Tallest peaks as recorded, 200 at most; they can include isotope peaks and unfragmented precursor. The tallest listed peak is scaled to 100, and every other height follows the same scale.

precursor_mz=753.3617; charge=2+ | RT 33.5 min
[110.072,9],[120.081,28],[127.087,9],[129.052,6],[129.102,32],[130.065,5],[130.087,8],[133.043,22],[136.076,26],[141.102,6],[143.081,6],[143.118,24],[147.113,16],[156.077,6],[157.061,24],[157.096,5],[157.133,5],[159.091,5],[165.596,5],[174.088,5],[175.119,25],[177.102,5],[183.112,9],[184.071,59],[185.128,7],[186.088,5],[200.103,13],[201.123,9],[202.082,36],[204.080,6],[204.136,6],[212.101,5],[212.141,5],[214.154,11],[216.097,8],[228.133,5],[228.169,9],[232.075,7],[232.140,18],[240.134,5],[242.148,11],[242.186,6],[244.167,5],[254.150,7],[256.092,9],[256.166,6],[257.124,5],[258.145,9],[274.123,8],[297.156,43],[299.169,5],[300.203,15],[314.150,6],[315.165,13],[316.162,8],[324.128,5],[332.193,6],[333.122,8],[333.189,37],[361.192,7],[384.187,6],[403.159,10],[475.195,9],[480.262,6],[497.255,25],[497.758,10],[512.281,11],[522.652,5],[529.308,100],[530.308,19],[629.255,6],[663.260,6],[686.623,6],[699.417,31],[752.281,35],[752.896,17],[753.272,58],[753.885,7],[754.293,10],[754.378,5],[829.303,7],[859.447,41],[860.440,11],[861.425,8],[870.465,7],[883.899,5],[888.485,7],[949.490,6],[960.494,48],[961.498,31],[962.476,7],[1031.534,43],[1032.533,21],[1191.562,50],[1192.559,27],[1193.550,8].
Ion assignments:
133.043  imm(C(cam))
174.088  a2
175.119  y1
183.112  internal-SL-H2O
184.071  b2-H2O
201.123  internal-SL
202.082  b2
204.080  internal-C(+57.02)A-CO
232.075  internal-C(+57.02)A
232.140  y2
240.134  internal-VTG-H2O
258.145  internal-VTG
274.123  internal-LC(+57.02)
297.156  b3-H2O
315.165  b3
316.162  y3-NH3
333.122  internal-C(+57.02)AT
333.189  y3
475.195  b4
512.281  y5-NH3
529.308  y5
530.308  y5 iso1
699.417  y7
859.447  y8
960.494  y9
961.498  y9 iso1
1031.534  y10
1032.533  y10 iso1
1191.562  y11
1192.559  y11 iso1
Proposed sequence: (+57.02)-GSLC(+57.02)ATC(+57.02)GLPVTGR, favoured
Precursor neutral mass: 1504.709 Da

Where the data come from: The proteins were cleaved with trypsin. Spectra were acquired by HCD fragmentation.